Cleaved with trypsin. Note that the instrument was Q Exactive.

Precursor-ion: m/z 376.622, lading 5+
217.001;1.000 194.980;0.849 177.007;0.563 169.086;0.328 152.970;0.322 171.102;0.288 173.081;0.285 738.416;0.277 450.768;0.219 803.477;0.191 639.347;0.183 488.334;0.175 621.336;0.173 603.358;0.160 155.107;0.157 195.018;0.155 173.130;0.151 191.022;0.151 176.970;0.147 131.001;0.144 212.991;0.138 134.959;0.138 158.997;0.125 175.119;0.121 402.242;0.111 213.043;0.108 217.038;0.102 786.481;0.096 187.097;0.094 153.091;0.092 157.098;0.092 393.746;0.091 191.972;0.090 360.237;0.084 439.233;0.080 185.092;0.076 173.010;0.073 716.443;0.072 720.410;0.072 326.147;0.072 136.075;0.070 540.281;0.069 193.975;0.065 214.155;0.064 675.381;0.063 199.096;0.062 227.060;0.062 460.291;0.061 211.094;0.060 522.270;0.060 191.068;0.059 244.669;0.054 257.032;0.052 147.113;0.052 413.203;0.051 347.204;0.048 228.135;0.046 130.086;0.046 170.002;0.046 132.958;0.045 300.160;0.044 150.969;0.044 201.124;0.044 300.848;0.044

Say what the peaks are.
- 147.11: y1
- 488.33: y4
- 244.67: y4^2+
- 603.36: y5
- 716.44: y6
- 803.48: y7
- 402.24: y7^2+
- 450.77: y8^2+
- 300.85: y8^3+
- 326.15: b3
- 439.23: b4
- 540.28: b5
- 639.35: b6
- 738.42: b7
- 130.09: y1-NH3
- 522.27: b5-H2O
- 621.34: b6-H2O
- 720.41: b7-H2O
- 413.20: internal PSLD

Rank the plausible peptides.
TSHITVVVAAPSLDGKRK
Probability: 0.99

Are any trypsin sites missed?
No cut occurred after K16 and R17, so the count is 2.

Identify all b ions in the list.
b3, b4, b5, b6 and b7.

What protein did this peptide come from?
Large ribosomal subunit protein uL22 (rplV, A0A0K2G9U8), residues 101 to 118.

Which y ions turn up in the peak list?
y1, y4, y5, y6, y7 and y8.